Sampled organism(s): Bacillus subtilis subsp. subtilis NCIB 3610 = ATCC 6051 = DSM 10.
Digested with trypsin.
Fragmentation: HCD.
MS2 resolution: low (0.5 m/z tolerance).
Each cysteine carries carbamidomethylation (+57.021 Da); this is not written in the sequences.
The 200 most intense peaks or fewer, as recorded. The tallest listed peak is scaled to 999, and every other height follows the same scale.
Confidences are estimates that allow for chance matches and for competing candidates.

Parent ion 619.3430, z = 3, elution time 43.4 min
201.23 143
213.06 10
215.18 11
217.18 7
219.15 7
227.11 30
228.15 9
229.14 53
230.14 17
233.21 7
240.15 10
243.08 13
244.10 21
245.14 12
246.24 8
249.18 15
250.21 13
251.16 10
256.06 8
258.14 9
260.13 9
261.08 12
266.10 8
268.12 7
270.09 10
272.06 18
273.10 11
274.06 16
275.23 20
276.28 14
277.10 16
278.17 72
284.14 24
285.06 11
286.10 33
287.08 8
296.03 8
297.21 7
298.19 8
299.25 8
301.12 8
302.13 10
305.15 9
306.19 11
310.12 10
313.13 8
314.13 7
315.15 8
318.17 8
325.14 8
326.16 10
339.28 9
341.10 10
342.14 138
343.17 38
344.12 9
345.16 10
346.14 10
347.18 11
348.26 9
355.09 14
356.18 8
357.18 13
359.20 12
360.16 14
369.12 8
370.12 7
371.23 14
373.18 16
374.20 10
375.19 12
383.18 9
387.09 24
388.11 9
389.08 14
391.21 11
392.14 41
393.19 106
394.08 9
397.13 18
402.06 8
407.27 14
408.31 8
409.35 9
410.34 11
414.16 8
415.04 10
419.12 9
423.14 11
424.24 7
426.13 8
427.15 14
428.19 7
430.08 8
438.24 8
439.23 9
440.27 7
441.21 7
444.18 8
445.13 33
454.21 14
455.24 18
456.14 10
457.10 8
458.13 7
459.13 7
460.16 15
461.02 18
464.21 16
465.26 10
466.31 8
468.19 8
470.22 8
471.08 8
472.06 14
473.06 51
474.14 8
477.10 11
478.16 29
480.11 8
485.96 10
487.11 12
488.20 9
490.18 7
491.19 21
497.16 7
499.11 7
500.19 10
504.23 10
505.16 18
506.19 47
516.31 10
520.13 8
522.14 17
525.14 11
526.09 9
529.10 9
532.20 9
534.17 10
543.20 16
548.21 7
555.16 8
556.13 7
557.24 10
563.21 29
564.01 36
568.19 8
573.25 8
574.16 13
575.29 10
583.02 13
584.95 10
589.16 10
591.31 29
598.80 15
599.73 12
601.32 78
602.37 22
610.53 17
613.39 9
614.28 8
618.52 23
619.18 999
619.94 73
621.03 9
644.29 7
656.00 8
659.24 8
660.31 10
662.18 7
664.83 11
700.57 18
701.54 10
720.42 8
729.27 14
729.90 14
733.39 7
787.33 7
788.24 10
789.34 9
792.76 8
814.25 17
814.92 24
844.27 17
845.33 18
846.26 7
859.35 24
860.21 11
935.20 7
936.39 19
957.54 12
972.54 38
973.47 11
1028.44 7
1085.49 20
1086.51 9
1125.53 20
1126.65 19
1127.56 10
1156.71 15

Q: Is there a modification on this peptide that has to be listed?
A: No, none.

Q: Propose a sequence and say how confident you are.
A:
#1 DLGIETAAILNNDQIKK	99%

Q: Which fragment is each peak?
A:
275.23  y(2)+
516.31  y(4)+
859.35  y(7)+
972.54  y(8)+
1085.49  y(9)+
1156.71  y(10)+
229.14  b(2)+
286.10  b(3)+
201.23  a(2)+
601.32  a(6)+
860.21  y(7)+ M+1
973.47  y(8)+ M+1
1086.51  y(9)+ M+1

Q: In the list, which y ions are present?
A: y2, y4, y7, y8, y9 and y10.

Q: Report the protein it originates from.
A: Rho N-terminal domain protein (zpaF, S5DVY7), residues 49 to 65.